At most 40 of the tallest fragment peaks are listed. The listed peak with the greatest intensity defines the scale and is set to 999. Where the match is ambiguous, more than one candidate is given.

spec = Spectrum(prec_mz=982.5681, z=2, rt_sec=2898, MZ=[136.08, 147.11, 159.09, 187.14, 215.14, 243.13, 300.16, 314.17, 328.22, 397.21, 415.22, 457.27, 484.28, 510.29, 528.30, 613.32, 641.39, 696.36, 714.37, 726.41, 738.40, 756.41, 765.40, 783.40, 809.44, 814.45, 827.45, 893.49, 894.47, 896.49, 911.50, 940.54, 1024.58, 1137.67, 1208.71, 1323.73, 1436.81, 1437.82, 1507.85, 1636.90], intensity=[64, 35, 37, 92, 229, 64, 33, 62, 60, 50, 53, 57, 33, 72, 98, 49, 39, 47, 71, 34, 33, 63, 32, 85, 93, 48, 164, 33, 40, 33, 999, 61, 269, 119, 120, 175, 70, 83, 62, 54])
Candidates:
* TLIEALDAILPPSRPTEK - 99%
PTMs: none | Formula: C88H150N22O28 | Precursor mass error: +11.5 ppm | Explained intensity: 85% | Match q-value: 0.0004 | Precursor neutral mass: 1963.122 Da | Order not shown by the fragments: T1-L2, P12-E17
Peak annotations: 147.11 is y1, 187.14 is a2, 215.14 is b2, 243.13 is internal IE, 300.16 is internal ALD, 314.17 is internal IEA, 328.22 is b3, 457.27 is b4, 510.29 is b5-H2O, 528.30 is b5, 641.39 is b6, 738.40 is b7-H2O, 756.41 is b7, 809.44 is b8-H2O, 814.45 is y7, 827.45 is b8, 893.49 is y8-H2O, 894.47 is y8-NH3, 911.50 is y8, 940.54 is b9, 1024.58 is y9, 1137.67 is y10, 1208.71 is y11, 1323.73 is y12, 1436.81 is y13, 1437.82 is y13 iso1, 1507.85 is y14, 1636.90 is y15

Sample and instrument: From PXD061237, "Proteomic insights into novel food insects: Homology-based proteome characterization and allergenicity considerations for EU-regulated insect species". Recorded for this sample: material: dried whole insect powder. The proteins had been digested by trypsin. MS/MS acquired on Q Exactive HF.